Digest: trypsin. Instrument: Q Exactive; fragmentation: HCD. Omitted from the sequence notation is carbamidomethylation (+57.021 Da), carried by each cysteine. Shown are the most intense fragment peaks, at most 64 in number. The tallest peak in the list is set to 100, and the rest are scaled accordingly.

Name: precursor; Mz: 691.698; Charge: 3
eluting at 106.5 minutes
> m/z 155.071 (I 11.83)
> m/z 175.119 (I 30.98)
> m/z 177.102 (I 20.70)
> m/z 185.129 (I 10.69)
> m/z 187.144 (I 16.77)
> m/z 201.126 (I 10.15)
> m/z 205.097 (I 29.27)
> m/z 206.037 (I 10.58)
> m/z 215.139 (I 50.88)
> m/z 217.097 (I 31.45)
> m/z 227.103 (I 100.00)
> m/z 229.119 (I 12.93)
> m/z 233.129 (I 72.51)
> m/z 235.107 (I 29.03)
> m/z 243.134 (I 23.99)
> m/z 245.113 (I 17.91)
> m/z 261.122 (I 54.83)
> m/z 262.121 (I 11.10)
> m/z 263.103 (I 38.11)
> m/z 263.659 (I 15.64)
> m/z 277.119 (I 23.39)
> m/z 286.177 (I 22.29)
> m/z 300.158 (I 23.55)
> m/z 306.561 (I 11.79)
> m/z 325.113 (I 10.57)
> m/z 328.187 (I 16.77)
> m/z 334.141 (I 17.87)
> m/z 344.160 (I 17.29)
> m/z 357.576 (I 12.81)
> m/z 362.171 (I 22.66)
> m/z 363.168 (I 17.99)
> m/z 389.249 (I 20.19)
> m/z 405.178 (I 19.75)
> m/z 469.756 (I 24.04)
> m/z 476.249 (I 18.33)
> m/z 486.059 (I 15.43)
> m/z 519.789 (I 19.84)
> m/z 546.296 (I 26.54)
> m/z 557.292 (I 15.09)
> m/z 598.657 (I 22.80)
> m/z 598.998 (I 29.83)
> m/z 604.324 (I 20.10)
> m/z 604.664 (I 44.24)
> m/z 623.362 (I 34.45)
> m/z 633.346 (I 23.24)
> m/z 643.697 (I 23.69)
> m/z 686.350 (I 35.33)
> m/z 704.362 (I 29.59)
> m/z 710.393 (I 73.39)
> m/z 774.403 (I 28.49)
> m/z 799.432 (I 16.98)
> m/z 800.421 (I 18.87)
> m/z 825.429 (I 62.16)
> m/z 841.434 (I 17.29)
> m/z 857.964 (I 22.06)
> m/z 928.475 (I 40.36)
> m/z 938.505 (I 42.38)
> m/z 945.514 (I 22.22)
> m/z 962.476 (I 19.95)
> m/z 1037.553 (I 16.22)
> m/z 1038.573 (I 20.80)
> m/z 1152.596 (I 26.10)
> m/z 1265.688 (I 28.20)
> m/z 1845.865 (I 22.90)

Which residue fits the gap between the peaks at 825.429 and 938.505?
Spacing 113.076 -> leucine or isoleucine (L/I), residue mass 113.084.

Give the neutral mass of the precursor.
2072.072 Da, where the mass equals 3 times (m/z − 1.00728).

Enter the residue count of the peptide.
Peptide length = 18 residues.

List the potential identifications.
* FDPYTLAIDVLDSPHTIR - 99%

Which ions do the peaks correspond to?
y6: 710.393
y7: 825.429
y8: 938.505
b2: 263.103
y5: 623.362
y1: 175.119
a2: 235.107
y11: 1265.688
int PYTLA: 546.296
y10: 1152.596
y8^2+: 469.756
int AID: 300.158
y11^2+: 633.346
int PYT: 362.171
int TLA: 286.177
y3: 389.249
y16^3+: 604.324
int PYT-H2O: 344.160
int IDV: 328.187
y4^2+: 263.659